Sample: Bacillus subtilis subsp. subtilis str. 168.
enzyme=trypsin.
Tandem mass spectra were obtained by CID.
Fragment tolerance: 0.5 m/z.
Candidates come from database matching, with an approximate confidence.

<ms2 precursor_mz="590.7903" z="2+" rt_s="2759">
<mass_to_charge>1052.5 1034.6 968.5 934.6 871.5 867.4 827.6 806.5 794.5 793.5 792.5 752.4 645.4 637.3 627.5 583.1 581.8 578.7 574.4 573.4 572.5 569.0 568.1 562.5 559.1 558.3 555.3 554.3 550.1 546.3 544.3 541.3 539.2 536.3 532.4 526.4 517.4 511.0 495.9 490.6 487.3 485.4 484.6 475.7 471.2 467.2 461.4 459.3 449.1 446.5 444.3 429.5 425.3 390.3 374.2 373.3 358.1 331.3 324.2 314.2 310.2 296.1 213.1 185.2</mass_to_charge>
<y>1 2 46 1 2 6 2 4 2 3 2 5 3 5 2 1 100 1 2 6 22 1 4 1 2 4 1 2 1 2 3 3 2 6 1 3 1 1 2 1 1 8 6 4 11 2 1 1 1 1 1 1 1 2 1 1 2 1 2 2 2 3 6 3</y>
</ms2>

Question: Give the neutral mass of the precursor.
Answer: By the relation M = (m/z − 1.00728) × 2, M is 1179.566 Da.

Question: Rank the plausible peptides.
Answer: VLTDDTPEYK 99%

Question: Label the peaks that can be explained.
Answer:
* 185.2 = a2
* 213.1 = b2
* 310.2 = y2
* 526.4 = b5-H2O
* 536.3 = y4
* 541.3 = y9++
* 544.3 = b5
* 581.8 = precursor-H2O++
* 637.3 = y5
* 645.4 = b6
* 752.4 = y6
* 867.4 = y7
* 871.5 = b8
* 968.5 = y8
* 1034.6 = b9

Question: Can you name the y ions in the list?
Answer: y2, y4, y5, y6, y7, y8 and y9.

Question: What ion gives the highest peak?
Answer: Ion: precursor-H2O++. m/z: 581.8. Corresponds to the whole peptide after loss of water.